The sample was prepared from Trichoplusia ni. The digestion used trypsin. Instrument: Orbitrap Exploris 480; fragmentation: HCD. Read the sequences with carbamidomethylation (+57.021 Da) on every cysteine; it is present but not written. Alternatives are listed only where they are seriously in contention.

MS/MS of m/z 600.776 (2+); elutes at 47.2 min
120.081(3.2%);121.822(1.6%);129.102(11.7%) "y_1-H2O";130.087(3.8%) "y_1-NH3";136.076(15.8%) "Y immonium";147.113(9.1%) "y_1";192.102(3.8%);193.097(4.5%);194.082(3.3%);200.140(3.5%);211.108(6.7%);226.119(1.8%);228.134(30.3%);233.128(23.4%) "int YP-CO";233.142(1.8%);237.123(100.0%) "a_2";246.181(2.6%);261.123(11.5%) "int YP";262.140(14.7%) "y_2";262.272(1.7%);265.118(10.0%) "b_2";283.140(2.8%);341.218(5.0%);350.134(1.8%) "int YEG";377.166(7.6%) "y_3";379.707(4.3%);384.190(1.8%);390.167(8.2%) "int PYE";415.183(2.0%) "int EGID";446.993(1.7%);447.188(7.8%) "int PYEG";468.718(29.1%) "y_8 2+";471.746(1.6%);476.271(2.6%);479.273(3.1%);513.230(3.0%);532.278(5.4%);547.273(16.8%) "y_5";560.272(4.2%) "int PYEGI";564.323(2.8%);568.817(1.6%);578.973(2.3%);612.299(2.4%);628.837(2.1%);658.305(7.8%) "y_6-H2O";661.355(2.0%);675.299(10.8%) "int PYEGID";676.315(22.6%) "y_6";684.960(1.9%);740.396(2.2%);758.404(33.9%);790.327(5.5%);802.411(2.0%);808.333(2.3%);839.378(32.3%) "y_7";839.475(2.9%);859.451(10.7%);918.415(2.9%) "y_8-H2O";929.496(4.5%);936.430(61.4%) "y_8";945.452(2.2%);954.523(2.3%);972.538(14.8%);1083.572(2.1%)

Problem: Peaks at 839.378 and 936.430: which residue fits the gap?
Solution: Subtraction gives 97.052, which matches the residue mass of proline (P) (97.053).

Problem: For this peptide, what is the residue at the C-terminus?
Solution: K (lysine).

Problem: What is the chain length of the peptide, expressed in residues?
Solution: Peptide length = 10 residues.

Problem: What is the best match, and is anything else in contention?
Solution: {"TYPYEGIDDK": "99%"}

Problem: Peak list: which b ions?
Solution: b2.

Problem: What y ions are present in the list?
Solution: y1, y2, y3, y5, y6, y7 and y8.